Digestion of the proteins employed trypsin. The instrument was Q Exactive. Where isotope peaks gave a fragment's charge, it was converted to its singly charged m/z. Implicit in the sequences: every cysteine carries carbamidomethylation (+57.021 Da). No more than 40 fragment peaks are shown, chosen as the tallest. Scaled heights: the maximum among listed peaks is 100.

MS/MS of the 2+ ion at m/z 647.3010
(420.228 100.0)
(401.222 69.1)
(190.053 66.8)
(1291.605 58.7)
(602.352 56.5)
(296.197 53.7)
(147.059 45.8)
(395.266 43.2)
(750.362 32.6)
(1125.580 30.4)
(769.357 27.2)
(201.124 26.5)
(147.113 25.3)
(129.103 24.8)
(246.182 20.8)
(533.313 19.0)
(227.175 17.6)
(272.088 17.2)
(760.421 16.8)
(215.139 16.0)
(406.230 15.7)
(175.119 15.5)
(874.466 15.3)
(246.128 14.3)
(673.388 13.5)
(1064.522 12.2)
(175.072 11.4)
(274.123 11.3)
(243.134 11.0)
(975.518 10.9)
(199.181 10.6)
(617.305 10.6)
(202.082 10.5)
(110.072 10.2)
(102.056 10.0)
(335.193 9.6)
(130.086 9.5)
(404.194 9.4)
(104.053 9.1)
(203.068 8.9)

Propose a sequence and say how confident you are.
[+42.0106]-M[+15.9949]ETNSAPVASTK
How sure: 99%

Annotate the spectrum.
[(102.056, "immonium E"), (104.053, "immonium M"), (129.103, "y1-H2O"), (130.086, "y1-NH3"), (147.113, "y1"), (190.053, "b1"), (335.193, "y3"), (406.230, "y4"), (602.352, "y6"), (673.388, "y7"), (760.421, "y8"), (874.466, "y9"), (975.518, "y10")]